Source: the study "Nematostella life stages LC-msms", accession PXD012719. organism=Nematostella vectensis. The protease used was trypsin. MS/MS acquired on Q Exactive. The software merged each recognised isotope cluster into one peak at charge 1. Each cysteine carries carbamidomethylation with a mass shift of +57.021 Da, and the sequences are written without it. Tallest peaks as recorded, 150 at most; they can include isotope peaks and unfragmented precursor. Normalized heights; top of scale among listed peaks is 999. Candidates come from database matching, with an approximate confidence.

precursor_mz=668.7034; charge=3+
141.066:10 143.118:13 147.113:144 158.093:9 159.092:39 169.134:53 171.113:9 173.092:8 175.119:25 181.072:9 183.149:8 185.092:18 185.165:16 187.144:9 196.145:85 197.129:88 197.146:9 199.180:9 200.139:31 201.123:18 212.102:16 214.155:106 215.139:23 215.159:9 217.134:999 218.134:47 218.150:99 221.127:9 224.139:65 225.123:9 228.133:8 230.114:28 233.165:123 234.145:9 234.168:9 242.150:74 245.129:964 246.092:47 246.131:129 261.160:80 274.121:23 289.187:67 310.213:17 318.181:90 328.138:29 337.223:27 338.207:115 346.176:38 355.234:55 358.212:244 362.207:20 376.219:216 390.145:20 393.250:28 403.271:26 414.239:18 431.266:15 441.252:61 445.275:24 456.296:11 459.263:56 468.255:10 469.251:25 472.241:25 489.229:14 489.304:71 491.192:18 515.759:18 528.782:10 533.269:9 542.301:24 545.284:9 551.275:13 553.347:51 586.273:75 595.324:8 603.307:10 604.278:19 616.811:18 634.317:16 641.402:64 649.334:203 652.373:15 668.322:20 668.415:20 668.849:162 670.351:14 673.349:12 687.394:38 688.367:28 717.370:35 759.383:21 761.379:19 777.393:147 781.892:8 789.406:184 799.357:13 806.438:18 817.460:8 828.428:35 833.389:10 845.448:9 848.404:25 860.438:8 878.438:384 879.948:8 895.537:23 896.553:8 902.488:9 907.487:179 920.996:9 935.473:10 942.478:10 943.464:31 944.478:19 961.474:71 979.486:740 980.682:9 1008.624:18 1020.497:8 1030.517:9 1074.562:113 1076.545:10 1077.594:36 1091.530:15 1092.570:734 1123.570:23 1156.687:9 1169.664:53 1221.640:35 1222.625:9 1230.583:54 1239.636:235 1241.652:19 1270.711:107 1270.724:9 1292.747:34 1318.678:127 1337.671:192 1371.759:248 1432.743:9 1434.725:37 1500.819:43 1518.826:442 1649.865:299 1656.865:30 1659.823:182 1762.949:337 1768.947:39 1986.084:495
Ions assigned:
| m/z | ion |
|---|---|
| 147.11 | y1 +K |
| 218.15 | y2 +A |
| 445.28 | y5 +GGL |
| 641.40 | y7 +PV |
| 1169.66 | y12 |
| 1270.71 | y13 +T |
| 1371.76 | y14 +T |
| 1518.83 | y15 +F |
| 1649.87 | y16 +M |
| 1762.95 | y17 +L |
| 242.15 | b2 +QL |
| 355.23 | b3 +L |
| 979.49 | b9 |
| 200.14 | y2-H2O |
| 201.12 | y2-NH3 |
| 1500.82 | y15-H2O |
| 224.14 | b2-H2O |
| 225.12 | b2-NH3 |
| 337.22 | b3-H2O |
| 338.21 | b3-NH3 |
| 469.25 | b4-NH3 |
| 717.37 | b6-NH3 |
| 961.47 | b9-H2O |
| 616.81 | b11-H2O²⁺ |
| 673.35 | b12-H2O²⁺ |
| 828.43 | b16-H2O²⁺ |
| 1768.95 | b17-H2O |
| 214.16 | a2 |
| 228.13 | internal GGL |
| 310.21 | internal IPV |
| 215.16 | a2 isotope |
Best match: QLLMFTTGSDRIPVGGLAK [confident]
PTMs: none; Elemental formula: C89H150N24O26S; Calculated monoisotopic mass: 2003.0874 Da; Precursor mass error: +0.5 ppm; Species: Nematostella vectensis; Measured neutral mass: 2003.088 Da